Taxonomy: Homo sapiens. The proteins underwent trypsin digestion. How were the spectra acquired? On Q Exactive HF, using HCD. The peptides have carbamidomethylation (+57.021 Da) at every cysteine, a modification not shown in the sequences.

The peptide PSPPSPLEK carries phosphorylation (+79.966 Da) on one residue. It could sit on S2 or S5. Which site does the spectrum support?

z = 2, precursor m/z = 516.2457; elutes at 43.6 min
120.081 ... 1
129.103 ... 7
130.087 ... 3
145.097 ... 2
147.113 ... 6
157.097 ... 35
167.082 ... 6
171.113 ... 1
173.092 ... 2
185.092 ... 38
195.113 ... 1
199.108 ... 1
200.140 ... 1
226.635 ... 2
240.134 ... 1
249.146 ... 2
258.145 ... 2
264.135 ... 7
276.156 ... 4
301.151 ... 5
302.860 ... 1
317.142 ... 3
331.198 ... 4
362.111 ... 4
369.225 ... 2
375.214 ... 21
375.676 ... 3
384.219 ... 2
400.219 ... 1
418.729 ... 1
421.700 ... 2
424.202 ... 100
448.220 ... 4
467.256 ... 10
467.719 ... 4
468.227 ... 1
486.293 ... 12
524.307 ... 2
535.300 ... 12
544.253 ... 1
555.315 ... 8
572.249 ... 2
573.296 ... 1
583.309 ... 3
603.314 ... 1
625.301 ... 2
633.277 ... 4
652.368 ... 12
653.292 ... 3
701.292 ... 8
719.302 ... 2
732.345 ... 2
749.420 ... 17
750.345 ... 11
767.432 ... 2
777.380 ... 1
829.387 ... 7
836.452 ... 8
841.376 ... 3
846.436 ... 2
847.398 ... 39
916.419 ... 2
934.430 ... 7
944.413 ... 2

The site of modification is S5; the peptide is PSPPS[+79.9663]PLEK. When tested against b2 at 185.092, y7^2 at 424.202 and y7 at 847.398, the placement at S5 holds and the placement at S2 does not.

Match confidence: almost certain, 99%
Fragment matches: 424.202 = y7^2, 847.398 = y7, 185.092 = b2, 157.097 = a2, 375.214 = y7-H3PO4^2, 749.420 = y7-H3PO4, 652.368 = y6-H3PO4, 486.293 = y4, 750.345 = y6, 467.256 = precursor-H3PO4^2, 836.452 = y8-H3PO4, 555.315 = y5-H3PO4, 701.292 = internal PPS[+79.9663]PLE, 934.430 = y8, 829.387 = y7-H2O, 129.103 = y1-H2O, 264.135 = b3-H2O, 147.113 = y1, 167.082 = b2-H2O, 467.719 = y8^2, 448.220 = b5-H3PO4, 362.111 = internal PPS[+79.9663], 276.156 = y2, 130.087 = y1-NH3, 653.292 = y5, 375.676 = y6^2, 258.145 = y2-H2O, 572.249 = internal PPS[+79.9663]PL, 916.419 = y8-H2O, 195.113 = internal PP, 418.729 = y8-H3PO4^2